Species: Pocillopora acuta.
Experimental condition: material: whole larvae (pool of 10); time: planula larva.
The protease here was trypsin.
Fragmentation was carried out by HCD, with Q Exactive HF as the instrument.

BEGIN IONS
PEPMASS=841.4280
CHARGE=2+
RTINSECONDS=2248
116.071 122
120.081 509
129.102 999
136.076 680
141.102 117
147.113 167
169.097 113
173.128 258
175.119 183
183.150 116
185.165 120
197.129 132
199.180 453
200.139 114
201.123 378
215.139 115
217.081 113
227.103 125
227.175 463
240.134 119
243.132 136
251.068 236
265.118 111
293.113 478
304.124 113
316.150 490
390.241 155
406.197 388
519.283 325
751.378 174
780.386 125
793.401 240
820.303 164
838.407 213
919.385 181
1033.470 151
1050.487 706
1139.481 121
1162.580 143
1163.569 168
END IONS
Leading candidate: IIYELPDSPDGNHVL
Match confidence: 90%
Bond coverage: 6 of 14
Cleavage: one end was not made by the enzyme
Order not fixed by the main ion series: P6-D7, P9-L15
Annotation:
136.076,imm. Y
199.180,a2
227.175,b2
390.241,b3
406.197,internal IYE
519.283,b4
751.378,y7
838.407,y8
1033.470,y10-NH3
1050.487,y10
1163.569,y11